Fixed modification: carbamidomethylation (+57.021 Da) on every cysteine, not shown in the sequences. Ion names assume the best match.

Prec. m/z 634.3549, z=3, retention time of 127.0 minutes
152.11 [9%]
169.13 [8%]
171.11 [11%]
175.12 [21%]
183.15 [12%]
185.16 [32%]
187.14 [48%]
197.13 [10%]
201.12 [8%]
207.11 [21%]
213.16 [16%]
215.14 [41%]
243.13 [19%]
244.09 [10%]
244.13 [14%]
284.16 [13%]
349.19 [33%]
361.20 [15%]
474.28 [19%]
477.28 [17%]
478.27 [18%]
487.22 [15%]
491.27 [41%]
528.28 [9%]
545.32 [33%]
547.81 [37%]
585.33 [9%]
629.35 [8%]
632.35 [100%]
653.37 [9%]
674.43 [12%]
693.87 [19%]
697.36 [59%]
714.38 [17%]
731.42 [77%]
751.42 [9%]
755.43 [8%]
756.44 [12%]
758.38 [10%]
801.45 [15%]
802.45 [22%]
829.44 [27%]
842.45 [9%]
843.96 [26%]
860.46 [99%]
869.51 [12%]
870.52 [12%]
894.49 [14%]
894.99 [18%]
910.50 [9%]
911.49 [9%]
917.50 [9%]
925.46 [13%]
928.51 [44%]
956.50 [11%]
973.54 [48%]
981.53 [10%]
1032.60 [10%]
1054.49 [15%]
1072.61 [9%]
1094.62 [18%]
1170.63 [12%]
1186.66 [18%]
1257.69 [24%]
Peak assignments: {"y1": 175.12, "VL-CO internal": 185.16, "a2": 187.14, "b2-H2O": 197.13, "VL internal": 213.16, "b2": 215.14, "LE internal": 243.13, "DK internal": 244.13, "b3-H2O": 284.16, "y2": 361.20, "y3": 474.28, "y8-H2O++": 478.27, "y4": 545.32, "y11++": 629.35, "y5": 632.35, "y6": 731.42, "a8": 801.45, "b8": 829.44, "y7-H2O": 842.45, "y15++": 843.96, "y7": 860.46, "y16++": 894.49, "y16++ 13C": 894.99, "b9-H2O": 910.50, "b9": 928.51, "y8": 973.54, "y9": 1072.61, "b11": 1170.63, "y10": 1186.66, "y11": 1257.69}
Candidates:
1) LTSVDKANVLEVSALWR	very strong
Elemental formula: C85H141N23O26; Theoretical neutral mass: 1900.0418 Da; Error: +0.6 ppm; Explained intensity: 62%; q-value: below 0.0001; Taxon: Aquifex aeolicus; Observed mass: 1900.043 Da

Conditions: The material is from Aquifex aeolicus. Recorded for this sample: strain: VF5; material: cells; medium: SME mineral medium with H2/CO2 and thiosulfate; time: late exponential phase; extract: soluble fraction. Digestion enzyme: trypsin. Spectra were recorded on Q Exactive using HCD fragmentation.